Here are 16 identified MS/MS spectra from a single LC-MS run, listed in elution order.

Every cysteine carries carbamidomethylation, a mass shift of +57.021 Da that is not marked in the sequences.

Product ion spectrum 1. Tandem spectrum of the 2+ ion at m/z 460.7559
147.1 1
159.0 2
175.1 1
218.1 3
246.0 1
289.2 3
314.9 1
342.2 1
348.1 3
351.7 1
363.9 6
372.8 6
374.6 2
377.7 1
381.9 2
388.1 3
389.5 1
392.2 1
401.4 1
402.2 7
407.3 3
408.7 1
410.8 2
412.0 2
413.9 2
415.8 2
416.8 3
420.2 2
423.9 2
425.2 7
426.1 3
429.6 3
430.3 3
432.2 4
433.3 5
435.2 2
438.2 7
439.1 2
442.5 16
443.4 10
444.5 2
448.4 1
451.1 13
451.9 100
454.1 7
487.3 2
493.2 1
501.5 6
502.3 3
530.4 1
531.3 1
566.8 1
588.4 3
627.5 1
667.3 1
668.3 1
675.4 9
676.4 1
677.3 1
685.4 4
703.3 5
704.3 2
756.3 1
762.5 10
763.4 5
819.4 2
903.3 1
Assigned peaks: y5 501.5, y6 +S 588.4, y7 +S 675.4, y8 +S 762.5, y9 +G 819.4, b2 +TG 159.0, b8 703.3, b8-H2O 685.4, prec-H2O++ 451.9, y7 isotope 676.4, b8 isotope 704.3, y8 isotope 763.4
Top hit: TGSSSVAIAK (confidence 99%)
Elemental formula: C38H69N11O15; Mass error: -0.2 ppm; Cleavages seen: 6 of 9

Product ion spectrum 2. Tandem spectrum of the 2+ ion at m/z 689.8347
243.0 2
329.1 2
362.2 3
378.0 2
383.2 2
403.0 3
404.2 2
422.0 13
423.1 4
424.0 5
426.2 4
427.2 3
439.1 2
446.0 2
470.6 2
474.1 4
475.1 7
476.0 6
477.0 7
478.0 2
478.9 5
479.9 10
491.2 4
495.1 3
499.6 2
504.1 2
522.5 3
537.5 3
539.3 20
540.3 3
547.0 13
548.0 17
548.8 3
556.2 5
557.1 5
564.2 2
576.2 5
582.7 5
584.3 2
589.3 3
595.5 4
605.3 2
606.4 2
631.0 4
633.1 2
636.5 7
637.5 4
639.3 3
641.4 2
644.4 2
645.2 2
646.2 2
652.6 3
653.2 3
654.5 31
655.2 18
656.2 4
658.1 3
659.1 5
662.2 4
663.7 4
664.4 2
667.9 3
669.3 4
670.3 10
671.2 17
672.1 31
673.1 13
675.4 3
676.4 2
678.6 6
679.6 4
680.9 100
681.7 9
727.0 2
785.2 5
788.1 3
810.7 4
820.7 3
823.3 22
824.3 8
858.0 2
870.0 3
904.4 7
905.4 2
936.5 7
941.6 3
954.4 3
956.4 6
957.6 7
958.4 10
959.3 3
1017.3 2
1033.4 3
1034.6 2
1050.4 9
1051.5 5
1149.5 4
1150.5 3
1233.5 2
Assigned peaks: y3 +SQK 362.2, y4 +E 491.2, y5 +N 605.3, y7 +MS 823.3, y8 +L 936.5, y9 +N 1050.4, y10 +V 1149.5, b3 +QTV 329.1, b5 +NL 556.2, b9 1017.3, b4-NH3 426.2, b5-NH3 539.3, b6-H2O 669.3, b6-NH3 670.3, prec-H2O++ 680.9, b5-NH3 isotope 540.3, y7 isotope 824.3, y9 isotope 1051.5, y10 isotope 1150.5
Top hit: QTVNLMSNESQK (confidence 99%)
Elemental formula: C55H95N17O22S; Mass error: -0.7 ppm; Cleavages seen: 7 of 11

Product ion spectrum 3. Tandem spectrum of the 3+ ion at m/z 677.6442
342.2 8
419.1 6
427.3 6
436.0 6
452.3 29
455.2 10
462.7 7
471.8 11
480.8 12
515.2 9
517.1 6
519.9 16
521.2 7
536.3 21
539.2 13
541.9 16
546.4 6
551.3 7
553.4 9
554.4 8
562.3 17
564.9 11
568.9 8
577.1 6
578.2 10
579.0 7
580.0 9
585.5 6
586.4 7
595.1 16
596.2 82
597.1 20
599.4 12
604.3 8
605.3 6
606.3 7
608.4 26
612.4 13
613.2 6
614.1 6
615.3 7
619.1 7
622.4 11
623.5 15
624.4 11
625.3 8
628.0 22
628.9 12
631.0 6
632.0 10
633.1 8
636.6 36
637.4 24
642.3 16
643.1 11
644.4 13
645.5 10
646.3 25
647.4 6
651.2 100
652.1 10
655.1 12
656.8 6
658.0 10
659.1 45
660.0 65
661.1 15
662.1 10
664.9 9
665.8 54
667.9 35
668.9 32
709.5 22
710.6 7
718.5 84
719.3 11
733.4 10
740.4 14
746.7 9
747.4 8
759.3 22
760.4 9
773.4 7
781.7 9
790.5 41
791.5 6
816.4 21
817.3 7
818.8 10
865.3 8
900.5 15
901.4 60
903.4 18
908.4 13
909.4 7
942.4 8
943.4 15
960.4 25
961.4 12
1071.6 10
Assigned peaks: y4 452.3, y5 +S 539.2, y6 +G 596.2, y7 +Y 759.3, y8 +G 816.4, y10 +GS 960.4, y10++ 480.8, y11++ +Y 562.3, y13++ +PA 646.3, b6 740.4, b8 +PA 908.4, b9 +Y 1071.6, b9++ 536.3, b10++ +G 564.9, b11++ +S 608.4, b12++ +G 636.6, b13++ +Y 718.5, b15++ +GS 790.5, b16++ +G 818.8, b17++ +Y 900.5, y5-H2O 521.2, y9 or y17++ 903.4, y6 isotope 597.1, y7 isotope 760.4, y8 isotope 817.3, b8 isotope 909.4, y10 isotope 961.4
Top hit: KPQQEEPAYGSGYGSGYGR (confidence 99%)
Elemental formula: C88H127N25O31; Mass error: -1.1 ppm; Cleavages seen: 11 of 18

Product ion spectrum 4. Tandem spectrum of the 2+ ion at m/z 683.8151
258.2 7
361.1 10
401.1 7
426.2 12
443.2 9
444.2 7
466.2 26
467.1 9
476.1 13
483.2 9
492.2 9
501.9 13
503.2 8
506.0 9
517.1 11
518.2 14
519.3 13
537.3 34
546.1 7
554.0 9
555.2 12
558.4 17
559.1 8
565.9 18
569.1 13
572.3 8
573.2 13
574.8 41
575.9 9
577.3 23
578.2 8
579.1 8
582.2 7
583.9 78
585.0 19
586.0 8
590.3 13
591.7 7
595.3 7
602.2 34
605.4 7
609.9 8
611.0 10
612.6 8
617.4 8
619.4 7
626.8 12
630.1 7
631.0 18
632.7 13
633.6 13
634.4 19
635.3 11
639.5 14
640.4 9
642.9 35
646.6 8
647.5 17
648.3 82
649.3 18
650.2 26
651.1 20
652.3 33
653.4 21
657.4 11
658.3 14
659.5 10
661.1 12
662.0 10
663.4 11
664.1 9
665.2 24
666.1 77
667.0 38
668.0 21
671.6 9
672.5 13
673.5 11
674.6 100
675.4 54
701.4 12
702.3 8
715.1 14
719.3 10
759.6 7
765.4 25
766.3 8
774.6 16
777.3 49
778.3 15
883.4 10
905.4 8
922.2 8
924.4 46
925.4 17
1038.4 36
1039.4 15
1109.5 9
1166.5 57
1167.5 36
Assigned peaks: y3 +GER 361.1, y4 +D 476.1, y5 +T 577.3, y6 +A 648.3, y7 +E 777.3, y8 +F 924.4, y9 +N 1038.4, y10 +A 1109.5, y10++ 555.2, y11 +G 1166.5, y11++ 583.9, b3 +TVG 258.2, b5 +AN 443.2, b6 +F 590.3, b7 +E 719.3, b5-NH3 426.2, b6-H2O 572.3, b7-H2O 701.4, prec-H2O++ 674.6, y5 isotope 578.2, y6 isotope 649.3, y7 isotope 778.3, y8 isotope 925.4, y9 isotope 1039.4, y11 isotope 1167.5
Top hit: TVGANFEATDGER (confidence 99%)
Elemental formula: C56H87N17O23; Mass error: -0.3 ppm; Cleavages seen: 9 of 12

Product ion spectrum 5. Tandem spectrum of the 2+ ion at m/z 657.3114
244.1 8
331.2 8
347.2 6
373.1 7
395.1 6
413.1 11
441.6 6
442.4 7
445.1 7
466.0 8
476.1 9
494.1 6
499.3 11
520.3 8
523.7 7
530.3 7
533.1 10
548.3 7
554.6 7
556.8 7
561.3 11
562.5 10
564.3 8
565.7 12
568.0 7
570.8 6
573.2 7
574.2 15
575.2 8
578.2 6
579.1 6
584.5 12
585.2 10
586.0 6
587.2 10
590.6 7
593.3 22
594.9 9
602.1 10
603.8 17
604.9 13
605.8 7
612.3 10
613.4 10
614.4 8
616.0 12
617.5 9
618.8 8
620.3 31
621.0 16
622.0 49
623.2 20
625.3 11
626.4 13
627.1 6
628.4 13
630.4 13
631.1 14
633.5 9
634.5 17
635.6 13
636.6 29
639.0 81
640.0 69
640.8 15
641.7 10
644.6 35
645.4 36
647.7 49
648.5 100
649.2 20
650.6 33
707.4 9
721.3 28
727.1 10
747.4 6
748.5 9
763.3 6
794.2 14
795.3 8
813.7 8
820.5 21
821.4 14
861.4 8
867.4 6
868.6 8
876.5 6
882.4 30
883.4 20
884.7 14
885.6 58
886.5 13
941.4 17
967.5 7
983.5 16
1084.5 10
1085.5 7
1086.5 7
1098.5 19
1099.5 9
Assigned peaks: y3 +ATR 347.2, y5 +TL 561.3, y6 +C 721.3, y7 +V 820.5, y8 +Y 983.5, y9 +D 1098.5, b3 +SQD 331.2, b4 +Y 494.1, b5 +V 593.3, b8 +CTL 967.5, y4-H2O 442.4, b4-H2O 476.1, prec-H2O++ 648.5, y9 isotope 1099.5
Top hit: SQDYVCTLATR (confidence 90%)
Elemental formula: C54H88N16O20S; Mass error: +0.1 ppm; Cleavages seen: 6 of 10

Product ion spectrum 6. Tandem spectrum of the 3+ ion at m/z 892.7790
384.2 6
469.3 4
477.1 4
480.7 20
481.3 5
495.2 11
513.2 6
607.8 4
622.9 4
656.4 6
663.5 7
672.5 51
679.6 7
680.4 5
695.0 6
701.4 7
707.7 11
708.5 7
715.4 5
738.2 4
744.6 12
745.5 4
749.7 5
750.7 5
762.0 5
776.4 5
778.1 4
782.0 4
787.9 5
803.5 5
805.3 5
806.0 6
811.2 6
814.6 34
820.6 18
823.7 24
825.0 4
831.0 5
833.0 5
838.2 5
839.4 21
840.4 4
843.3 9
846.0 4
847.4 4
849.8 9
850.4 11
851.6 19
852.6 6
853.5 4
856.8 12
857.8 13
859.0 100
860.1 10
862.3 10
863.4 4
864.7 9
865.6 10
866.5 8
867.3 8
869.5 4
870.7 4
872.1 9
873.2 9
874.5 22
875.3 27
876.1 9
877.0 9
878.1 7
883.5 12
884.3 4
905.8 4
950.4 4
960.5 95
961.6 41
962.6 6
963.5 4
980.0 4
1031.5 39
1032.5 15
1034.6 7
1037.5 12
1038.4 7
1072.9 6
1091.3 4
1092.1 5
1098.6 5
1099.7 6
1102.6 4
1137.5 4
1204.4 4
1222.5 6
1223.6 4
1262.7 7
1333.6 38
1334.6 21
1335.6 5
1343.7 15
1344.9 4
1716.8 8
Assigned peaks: y9 960.5, y9++ 480.7, y10 +A 1031.5, y11 +A 1102.6, y14 +PGS 1343.7, y14++ 672.5, y15++ +A 707.7, y18++ +PGA 820.6, b6 495.2, b9 +PPS 776.4, b11 +SS 950.4, b12 +S 1037.5, b15 +PGA 1262.7, b16 +A 1333.6, b18++ +PG 744.6, b19++ +S 787.9, b20++ +A 823.7, b21 +A 1716.8, b21++ 859.0, b20-H2O++ 814.6, b21-H2O++ 849.8, y9 isotope 961.6, y10 isotope 1032.5, b12 isotope 1038.4, b16 isotope 1334.6, y14 isotope 1344.9
Top hit: APPAASPPSSSSPGAAPGSAAPPAYTGNLK (confidence 90%)
Elemental formula: C117H182N32O40; Mass error: -1.5 ppm; Cleavages seen: 10 of 29

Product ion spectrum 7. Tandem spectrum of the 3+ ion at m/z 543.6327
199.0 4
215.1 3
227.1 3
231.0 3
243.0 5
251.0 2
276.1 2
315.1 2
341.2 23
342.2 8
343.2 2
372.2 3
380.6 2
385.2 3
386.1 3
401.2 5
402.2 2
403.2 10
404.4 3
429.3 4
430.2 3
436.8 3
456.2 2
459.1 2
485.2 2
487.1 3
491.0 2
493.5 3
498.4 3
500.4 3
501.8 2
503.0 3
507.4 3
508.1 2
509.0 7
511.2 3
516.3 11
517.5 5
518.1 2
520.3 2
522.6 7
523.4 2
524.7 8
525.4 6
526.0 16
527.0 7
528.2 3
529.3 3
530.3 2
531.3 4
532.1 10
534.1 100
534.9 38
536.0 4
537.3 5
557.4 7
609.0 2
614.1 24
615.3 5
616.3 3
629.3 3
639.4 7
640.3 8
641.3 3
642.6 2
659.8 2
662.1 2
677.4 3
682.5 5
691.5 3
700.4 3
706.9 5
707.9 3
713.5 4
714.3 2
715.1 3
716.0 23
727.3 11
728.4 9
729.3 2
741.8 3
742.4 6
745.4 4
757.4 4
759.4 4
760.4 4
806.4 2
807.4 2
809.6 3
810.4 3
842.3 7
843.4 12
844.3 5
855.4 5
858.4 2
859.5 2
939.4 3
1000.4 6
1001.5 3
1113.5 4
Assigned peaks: y3 +QQK 403.2, y4 +L 516.3, y5 +L 629.3, y6 +A 700.4, y7 +G 757.4, y8 +T 858.4, y14++ 716.0, b11 1000.4, b12 +L 1113.5, b13++ or y12-H2O++ 614.1, y3 isotope 404.4, b11 isotope 1001.5
Top hit: VVEGGVTETGALLQQK (confidence 99%)
Elemental formula: C70H121N19O25; Mass error: -1.1 ppm; Cleavages seen: 7 of 15

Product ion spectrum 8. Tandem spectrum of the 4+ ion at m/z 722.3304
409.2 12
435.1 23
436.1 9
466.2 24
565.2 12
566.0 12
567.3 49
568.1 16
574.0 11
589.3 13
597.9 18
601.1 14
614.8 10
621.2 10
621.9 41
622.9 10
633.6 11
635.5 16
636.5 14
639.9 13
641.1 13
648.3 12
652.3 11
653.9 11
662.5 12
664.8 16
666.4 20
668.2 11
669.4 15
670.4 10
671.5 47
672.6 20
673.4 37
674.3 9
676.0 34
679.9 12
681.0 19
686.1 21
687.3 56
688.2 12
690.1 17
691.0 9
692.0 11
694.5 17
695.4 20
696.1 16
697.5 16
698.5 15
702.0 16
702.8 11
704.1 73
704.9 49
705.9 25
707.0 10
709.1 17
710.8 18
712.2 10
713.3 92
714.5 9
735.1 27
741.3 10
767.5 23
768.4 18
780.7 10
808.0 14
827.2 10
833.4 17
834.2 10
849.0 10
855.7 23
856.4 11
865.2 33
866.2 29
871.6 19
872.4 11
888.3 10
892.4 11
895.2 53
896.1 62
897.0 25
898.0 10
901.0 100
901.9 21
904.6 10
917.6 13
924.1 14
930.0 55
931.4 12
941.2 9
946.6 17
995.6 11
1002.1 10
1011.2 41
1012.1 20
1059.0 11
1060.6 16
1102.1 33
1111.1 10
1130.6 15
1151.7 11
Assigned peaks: y3 +PHR 409.2, y4 +G 466.2, y5 +T 567.3, y6 +V 666.4, y7 +T 767.5, y9 +EV 995.6, y15++ 941.2, y24+++ 901.0, y25+++ +S 930.0, b17++ 946.6, b18++ +E 1011.2, b19++ +V 1060.6, b20++ +T 1111.1, b20-H2O++ 1102.1, y5 isotope 568.1
Top hit: VSSDGTGAHHGWYCNYVEVTVTGPHR (confidence 99%)
Elemental formula: C125H180N38O40S; Mass error: -0.5 ppm; Cleavages seen: 10 of 25

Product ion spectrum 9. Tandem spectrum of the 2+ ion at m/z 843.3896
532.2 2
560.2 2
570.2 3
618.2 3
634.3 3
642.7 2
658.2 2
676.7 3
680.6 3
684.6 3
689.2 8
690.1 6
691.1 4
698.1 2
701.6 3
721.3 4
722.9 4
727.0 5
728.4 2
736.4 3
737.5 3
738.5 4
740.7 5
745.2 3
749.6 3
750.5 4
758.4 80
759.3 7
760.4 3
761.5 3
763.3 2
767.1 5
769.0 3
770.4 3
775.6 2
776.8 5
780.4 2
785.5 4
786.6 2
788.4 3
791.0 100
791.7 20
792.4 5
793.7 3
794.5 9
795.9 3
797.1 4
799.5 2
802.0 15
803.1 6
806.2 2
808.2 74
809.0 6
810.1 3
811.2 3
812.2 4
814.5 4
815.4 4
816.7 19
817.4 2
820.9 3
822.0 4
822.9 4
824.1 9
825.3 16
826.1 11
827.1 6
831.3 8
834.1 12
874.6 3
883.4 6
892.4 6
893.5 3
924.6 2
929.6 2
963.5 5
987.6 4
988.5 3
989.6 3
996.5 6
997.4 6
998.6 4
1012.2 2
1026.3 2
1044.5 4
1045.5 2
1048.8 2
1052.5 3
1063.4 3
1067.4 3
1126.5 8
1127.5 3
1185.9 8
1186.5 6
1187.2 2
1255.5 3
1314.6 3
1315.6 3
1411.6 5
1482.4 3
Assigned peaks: y6 634.3, y7 +E 763.3, y8 +E 892.4, y9 +A 963.5, y10 +Y 1126.5, y11 +E 1255.5, y13++ +PY 758.4, b5 560.2, b7 +YA 794.5, b9 +EE 1052.5, b12 +DLM 1411.6, prec-H2O++ 834.1, y8 isotope 893.5, y10 isotope 1127.5
Top hit: GLPYEYAEEDLMAGK (confidence 99%)
Elemental formula: C75H112N16O26S; Mass error: -0.5 ppm; Cleavages seen: 8 of 14

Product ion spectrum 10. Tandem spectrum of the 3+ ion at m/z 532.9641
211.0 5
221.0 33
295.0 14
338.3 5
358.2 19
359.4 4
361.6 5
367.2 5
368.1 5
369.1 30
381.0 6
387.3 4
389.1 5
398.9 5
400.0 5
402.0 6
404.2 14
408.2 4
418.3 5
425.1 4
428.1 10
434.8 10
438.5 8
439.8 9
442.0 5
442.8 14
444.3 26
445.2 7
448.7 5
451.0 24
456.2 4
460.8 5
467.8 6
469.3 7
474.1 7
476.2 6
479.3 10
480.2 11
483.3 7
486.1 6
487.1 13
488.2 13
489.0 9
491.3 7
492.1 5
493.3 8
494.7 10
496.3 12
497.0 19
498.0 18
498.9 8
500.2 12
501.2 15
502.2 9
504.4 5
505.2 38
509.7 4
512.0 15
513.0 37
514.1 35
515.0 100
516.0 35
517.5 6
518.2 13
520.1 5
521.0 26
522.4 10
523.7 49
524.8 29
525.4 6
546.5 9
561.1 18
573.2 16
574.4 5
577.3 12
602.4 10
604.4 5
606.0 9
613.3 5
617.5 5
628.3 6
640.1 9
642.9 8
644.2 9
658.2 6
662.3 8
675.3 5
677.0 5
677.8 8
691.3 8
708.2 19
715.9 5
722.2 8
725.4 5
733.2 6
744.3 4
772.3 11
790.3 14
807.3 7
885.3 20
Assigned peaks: y4 444.3, y5 +E 573.2, y7 +YA 807.3, y7++ 404.2, y8++ +A 439.8, b2 +LP 211.0, b7 790.3, b9++ +YA 513.0, b10++ +E 577.3, b11++ +G 606.0, y3-H2O 369.1, y6 or y11++ 644.2, y4 isotope 445.2
Top hit: LPVFYVAYAEGLVR (confidence 90%)
Elemental formula: C78H117N17O19; Mass error: -0.4 ppm; Cleavages seen: 6 of 13

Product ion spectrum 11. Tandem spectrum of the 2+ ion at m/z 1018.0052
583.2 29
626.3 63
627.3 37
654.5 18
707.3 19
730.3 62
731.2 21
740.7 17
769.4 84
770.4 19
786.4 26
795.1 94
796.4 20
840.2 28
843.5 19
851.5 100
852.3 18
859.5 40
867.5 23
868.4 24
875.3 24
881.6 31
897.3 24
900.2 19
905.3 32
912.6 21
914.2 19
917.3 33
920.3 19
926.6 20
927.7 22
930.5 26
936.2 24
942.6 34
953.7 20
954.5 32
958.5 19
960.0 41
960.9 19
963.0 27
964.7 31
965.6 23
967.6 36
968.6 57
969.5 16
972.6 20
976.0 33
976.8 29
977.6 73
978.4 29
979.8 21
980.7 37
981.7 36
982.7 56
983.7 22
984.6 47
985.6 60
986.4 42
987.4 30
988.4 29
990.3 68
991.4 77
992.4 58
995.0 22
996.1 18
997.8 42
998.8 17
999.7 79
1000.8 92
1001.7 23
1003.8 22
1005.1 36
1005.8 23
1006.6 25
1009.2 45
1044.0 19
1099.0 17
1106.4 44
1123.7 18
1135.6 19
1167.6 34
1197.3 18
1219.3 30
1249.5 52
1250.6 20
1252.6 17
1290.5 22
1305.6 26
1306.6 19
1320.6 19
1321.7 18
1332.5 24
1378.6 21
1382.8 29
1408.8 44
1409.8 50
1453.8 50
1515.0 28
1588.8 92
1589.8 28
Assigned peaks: y6 730.3, y7 +E 859.5, y8 +L 972.6, y9 +Y 1135.6, y11 +GG 1249.5, y12 +E 1378.6, y14 +PI 1588.8, y14++ 795.1, y15++ +L 851.5, b6 786.4, b7 +G 843.5, b11 1305.6, prec-H2O++ 1009.2, y6 isotope 731.2, y11 isotope 1250.6, b11 isotope 1306.6, y14 isotope 1589.8
Top hit: WFLPIEGGYLEPEDLEK (confidence 90%)
Elemental formula: C97H139N19O29; Mass error: -1.4 ppm; Cleavages seen: 9 of 16

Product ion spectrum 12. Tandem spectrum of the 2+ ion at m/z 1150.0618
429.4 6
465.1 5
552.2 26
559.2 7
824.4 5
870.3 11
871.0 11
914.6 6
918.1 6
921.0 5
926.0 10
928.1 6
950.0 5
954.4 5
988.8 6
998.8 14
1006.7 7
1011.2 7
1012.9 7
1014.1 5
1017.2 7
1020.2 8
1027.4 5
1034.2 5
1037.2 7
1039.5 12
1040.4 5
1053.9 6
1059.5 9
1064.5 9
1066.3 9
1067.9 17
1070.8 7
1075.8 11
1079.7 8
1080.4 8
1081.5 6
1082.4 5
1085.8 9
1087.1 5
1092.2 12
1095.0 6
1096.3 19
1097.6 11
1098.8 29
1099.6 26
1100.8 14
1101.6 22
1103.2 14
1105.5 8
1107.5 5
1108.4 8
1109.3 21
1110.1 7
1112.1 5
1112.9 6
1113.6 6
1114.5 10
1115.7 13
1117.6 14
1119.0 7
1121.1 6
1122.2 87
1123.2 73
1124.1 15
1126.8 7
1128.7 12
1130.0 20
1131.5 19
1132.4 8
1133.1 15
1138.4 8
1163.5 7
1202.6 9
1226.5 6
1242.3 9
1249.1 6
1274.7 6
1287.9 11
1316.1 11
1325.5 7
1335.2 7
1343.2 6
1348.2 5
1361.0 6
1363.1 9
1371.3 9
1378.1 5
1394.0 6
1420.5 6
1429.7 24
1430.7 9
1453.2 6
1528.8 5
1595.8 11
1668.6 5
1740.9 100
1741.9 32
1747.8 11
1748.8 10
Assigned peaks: y4 465.1, y5 +S 552.2, y9 1039.5, y10 +Y 1202.6, y12 +NL 1429.7, y13 +V 1528.8, y15 +PD 1740.9, y15++ 871.0, y18++ +GLQ 1020.2, y19++ +M 1085.8, b5 559.2, b8 +PDV 870.3, b10 +NL 1097.6, b15 1747.8, b10-H2O 1079.7, b10-NH3 1080.4, y9 isotope 1040.4, b10-NH3 isotope 1081.5, y12 isotope 1430.7, y15 isotope 1741.9, b15 isotope 1748.8
Top hit: EMGLQPDVNLYNFLISTCGK (confidence 99%)
Elemental formula: C101H159N25O32S2; Mass error: +2.9 ppm; Cleavages seen: 9 of 19

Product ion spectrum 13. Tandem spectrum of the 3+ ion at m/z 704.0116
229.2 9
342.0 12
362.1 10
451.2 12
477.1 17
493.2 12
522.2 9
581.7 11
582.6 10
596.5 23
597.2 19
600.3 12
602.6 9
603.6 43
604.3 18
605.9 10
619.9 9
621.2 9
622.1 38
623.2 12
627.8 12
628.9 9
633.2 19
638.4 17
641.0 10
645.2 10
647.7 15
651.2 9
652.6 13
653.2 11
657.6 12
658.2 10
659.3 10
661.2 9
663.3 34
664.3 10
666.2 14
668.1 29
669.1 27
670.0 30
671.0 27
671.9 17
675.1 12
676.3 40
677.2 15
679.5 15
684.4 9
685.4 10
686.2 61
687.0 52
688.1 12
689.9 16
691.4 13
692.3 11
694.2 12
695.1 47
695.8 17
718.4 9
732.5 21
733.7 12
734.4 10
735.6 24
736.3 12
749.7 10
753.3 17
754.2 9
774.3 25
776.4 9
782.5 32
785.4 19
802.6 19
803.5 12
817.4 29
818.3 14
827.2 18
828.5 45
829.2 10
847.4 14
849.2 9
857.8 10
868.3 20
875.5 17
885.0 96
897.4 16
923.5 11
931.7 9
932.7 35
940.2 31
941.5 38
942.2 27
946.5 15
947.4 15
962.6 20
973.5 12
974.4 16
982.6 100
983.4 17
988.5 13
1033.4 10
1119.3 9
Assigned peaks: y4 477.1, y6 +QI 718.4, y7 +E 847.4, y9 +GE 1033.4, y13++ 735.6, y15++ +SV 828.5, y16++ +L 885.0, y17++ +I 941.5, b2 +DL 229.2, b8 875.5, b9 +A 946.5, b15++ 817.4, b16++ +C 897.4, b18++ +AV 982.6, b17++ or y17-H2O++ 932.7
Top hit: DLILSVM[Oxidation]SAMGEEQICAVK (confidence 95%); alternatively DLILSVMSAM[Oxidation]GEEQICAVK (confidence 5%)
These differ only in where the modification sits.
Elemental formula: C88H152N22O31S3; Mass error: -1.2 ppm; Cleavages seen: 12 of 18

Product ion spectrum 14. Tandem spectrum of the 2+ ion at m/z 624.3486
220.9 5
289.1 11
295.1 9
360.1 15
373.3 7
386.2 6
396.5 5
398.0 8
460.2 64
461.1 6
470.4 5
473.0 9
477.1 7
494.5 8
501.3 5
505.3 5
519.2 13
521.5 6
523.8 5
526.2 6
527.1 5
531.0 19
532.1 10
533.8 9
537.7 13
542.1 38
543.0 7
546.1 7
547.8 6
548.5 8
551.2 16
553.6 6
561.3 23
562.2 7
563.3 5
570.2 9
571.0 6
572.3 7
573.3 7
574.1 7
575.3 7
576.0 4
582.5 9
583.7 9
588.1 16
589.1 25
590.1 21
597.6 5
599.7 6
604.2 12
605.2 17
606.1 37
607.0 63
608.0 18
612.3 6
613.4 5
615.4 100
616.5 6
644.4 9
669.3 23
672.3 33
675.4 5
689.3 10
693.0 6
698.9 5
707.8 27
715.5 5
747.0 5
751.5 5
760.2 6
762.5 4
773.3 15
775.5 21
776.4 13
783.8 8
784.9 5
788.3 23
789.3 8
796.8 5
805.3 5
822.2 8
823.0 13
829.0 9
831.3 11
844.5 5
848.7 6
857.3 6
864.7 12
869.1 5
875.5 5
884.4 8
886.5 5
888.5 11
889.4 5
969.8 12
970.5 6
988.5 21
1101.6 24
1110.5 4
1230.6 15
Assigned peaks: y3 +LLK 373.3, y4 +S 460.2, y5 +T 561.3, y7 +TL 775.5, y8 +L 888.5, b2 +[Acetyl]-MD 289.1, b3 +A 360.1, b7 788.3, b8 +S 875.5, b9 +L 988.5, b10 +L 1101.6, b6-H2O 669.3, b8-H2O 857.3, b9-H2O 970.5, prec-H2O++ 615.4, y4 isotope 461.1, y5 isotope 562.2, y7 isotope 776.4, b7 isotope 789.3, y8 isotope 889.4
Top hit: [Acetyl]-MDALTLTSLLK (confidence 99%)
Elemental formula: C55H98N12O18S; Mass error: -1.3 ppm; Cleavages seen: 8 of 10

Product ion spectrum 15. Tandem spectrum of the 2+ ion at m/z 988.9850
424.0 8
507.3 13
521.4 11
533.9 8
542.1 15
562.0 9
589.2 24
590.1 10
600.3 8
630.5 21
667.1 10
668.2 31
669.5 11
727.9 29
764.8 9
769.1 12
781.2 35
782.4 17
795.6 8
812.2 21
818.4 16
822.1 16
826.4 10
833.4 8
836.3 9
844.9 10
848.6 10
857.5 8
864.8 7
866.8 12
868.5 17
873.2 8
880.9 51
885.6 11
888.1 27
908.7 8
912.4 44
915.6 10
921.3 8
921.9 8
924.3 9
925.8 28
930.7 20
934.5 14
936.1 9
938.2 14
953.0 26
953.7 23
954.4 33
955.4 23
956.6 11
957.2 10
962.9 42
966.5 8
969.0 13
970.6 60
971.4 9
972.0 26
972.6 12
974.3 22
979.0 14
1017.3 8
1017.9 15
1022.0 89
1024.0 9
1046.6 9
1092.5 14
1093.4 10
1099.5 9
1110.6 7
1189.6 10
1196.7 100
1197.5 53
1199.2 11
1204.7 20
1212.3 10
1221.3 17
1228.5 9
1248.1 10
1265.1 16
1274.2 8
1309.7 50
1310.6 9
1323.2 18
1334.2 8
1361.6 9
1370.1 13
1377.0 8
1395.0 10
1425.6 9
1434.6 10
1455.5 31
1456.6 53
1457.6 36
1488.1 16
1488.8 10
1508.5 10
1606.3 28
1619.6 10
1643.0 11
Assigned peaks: y9 1099.5, y10 +P 1196.7, y11 +L 1309.7, y12 +F 1456.6, y13 +Y 1619.6, y14++ +L 866.8, b5 668.2, b6 +L 781.2, b9 +PDV 1092.5, b12 +AEY 1455.5, y8-H2O 966.5, b6 isotope 782.4, b9 isotope 1093.4, y10 isotope 1197.5, y11 isotope 1310.6, y12 isotope 1457.6
Top hit: DELYFLPDVAEYFLSR (confidence 99%)
Elemental formula: C94H133N19O28; Mass error: -0.7 ppm; Cleavages seen: 8 of 15

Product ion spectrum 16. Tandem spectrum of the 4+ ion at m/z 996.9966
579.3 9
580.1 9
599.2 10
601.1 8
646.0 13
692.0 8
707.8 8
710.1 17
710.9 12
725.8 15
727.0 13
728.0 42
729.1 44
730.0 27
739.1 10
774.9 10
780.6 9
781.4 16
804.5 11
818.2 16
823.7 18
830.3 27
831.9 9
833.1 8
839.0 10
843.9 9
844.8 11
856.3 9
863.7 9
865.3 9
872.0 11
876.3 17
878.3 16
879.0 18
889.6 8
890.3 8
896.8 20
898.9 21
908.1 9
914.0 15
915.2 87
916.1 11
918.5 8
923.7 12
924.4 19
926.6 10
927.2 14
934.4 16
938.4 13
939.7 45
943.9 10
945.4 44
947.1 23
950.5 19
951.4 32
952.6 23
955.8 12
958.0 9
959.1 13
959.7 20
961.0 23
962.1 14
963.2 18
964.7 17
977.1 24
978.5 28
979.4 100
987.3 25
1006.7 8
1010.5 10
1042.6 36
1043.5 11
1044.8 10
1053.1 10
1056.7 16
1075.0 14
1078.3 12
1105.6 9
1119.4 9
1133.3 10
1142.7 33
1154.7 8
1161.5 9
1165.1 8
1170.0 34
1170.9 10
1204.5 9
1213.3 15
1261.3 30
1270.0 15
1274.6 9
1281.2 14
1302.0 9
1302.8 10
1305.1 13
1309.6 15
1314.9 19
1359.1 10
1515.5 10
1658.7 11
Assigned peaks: y8 830.3, y9 +D 945.4, y19++ 951.4, y20++ +A 987.3, b7 781.4, b12 1274.6, b18++ 915.2, b21++ +ALA 1042.6, b24++ +GVV 1170.0, b26-H2O++ 1261.3
Top hit: YDTNSAESSTFAAGIALEALAGVVSLSDAEVDPSMIGVVK (confidence 90%)
Elemental formula: C173H278N42O63S; Mass error: +0.3 ppm; Cleavages seen: 8 of 39

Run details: Digestion enzyme: trypsin. Method used for fragmentation: CID. Fragment m/z values are accurate only to about 0.5.